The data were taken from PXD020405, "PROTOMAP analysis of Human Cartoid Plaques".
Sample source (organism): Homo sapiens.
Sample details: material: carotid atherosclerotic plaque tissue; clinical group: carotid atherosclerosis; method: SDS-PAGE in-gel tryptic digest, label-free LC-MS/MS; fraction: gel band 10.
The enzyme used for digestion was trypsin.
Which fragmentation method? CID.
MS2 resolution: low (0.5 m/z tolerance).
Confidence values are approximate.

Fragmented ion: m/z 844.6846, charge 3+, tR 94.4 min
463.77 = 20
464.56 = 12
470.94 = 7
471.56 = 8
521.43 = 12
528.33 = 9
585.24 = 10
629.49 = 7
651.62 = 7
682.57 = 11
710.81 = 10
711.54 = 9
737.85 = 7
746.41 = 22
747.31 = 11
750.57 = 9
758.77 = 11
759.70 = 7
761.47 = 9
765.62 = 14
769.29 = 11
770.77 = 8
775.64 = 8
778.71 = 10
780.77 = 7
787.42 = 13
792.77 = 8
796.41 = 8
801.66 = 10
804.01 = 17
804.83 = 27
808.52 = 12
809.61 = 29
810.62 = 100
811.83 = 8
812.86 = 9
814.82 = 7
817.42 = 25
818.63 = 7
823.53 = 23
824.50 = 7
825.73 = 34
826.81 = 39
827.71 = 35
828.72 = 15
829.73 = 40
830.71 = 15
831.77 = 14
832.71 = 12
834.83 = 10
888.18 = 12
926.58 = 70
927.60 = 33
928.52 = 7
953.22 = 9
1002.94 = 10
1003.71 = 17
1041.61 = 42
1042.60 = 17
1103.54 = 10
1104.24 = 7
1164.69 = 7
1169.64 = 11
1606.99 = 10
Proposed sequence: EVVSLTEAC(+71.04)C(+57.02)AEGADPDC(+57.02)YDTR (prob. 40%)
Measured neutral mass: 2531.032 Da
Fragment ions: y8++ at 521.43; b6+ at 629.49; b12++ at 682.57; b14++ at 746.41; y13++ at 765.62; a8+ at 801.66; b15++ at 804.01; b8+ at 829.73; b8+ 13C at 830.71; y15++ at 888.18; y7+ at 926.58; y7+ 13C at 927.60; y17++ at 1002.94; b9+ at 1003.71; y8+ at 1041.61; y8+ 13C at 1042.60; y10+ at 1169.64; b15+ at 1606.99